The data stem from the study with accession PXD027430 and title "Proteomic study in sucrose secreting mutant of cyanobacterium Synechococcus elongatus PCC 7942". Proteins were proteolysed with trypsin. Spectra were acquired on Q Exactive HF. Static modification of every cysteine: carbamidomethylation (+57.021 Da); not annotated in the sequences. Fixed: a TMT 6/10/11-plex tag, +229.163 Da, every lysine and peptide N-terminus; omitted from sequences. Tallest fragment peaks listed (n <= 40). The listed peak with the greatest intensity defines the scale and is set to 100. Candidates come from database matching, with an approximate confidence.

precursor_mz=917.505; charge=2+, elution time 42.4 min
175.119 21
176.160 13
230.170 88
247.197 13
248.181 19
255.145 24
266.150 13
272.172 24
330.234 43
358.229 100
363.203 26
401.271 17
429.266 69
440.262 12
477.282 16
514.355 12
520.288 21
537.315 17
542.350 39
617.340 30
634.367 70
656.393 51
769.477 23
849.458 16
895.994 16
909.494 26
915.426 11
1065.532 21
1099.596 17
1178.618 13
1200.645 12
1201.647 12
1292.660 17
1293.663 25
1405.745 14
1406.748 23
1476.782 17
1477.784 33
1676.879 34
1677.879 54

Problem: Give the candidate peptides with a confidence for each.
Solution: QALNLSENTPPPAPR, 99%

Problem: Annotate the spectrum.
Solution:
- 175.12: y1
- 230.17: whole tag
- 255.15: y2-NH3
- 266.15: internal-PPA
- 272.17: y2
- 330.23: a1
- 358.23: b1
- 363.20: internal-PPPA
- 401.27: a2
- 429.27: b2
- 440.26: y4
- 514.36: a3
- 520.29: y5-NH3
- 537.32: y5
- 542.35: b3
- 617.34: y6-NH3
- 634.37: y6
- 656.39: b4
- 769.48: b5
- 849.46: y8
- 1065.53: y10
- 1099.60: b8
- 1178.62: y11
- 1200.65: b9
- 1201.65: b9 isotope
- 1292.66: y12
- 1293.66: y12 isotope
- 1405.75: y13
- 1406.75: y13 isotope
- 1476.78: y14

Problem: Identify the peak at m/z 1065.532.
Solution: At m/z 1065.532 the ion is y10, which denotes the last 10 residues (SENTPPPAPR), charge 1+.

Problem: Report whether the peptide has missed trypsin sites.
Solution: It has none.

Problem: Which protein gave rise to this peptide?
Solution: Uncharacterized protein (Synpcc7942_2006, Q31LN3), residues 210 to 224.